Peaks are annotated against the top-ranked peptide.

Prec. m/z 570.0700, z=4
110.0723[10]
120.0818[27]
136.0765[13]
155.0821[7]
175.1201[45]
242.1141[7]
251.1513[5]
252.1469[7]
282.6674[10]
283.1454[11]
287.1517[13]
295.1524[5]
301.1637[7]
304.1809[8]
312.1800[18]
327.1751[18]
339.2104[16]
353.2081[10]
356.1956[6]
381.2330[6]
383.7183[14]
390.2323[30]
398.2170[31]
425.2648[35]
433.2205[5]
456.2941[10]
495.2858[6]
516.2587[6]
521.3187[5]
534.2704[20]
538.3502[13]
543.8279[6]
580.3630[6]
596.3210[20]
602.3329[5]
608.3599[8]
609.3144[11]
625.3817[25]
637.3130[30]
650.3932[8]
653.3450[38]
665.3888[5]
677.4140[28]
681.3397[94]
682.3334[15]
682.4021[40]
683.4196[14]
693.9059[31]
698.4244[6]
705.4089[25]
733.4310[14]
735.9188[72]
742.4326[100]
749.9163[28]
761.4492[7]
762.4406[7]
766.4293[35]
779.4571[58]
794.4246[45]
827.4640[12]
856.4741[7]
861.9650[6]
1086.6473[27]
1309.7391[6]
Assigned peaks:
175.1201	y(1)
312.1800	y(2)
425.2648	y(3)
538.3502	y(4)
625.3817	y(5)
682.4021	y(6)
779.4571	y(7)
390.2323	y(7)++
1086.6473	y(10)
543.8279	y(10)++
650.3932	y(12)++
693.9059	y(13)++
742.4326	y(14)++
495.2858	y(14)+++
304.1809	b(2)
433.2205	b(3)
534.2704	b(4)
681.3397	b(5)
794.4246	b(6)
596.3210	b(10)++
749.9163	b(13)++
295.1524	y(2)-NH3
521.3187	y(4)-NH3
608.3599	y(5)-NH3
761.4492	y(7)-H2O
733.4310	y(14)-H2O++
287.1517	b(2)-NH3
516.2587	b(4)-H2O
861.9650	b(16)-NH3++
653.3450	a(5)
766.4293	a(6)
155.0821	int(PG)
242.1141	int(PSG)
251.1513	int(LH)
301.1637	int(SGR)
398.2170	int(PSGR)
110.0723	H immonium
120.0818	F immonium
Putative peptide: FRETFLPSGRPPLPGSLLHR
P(correct): 90%
Next best: none in contention
Share of listed intensity explained: 71% | Source protein: Glutathione hydrolase 7 (GGT7, Q9UJ14) | Residues: 288-307 | Protein's organism: Homo sapiens | Stretches of unproven order: F1-R2, G9-R10, P11-L13

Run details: The sample comes from Homo sapiens. Protein digestion was performed with trypsin. Fragmentation was done with HCD.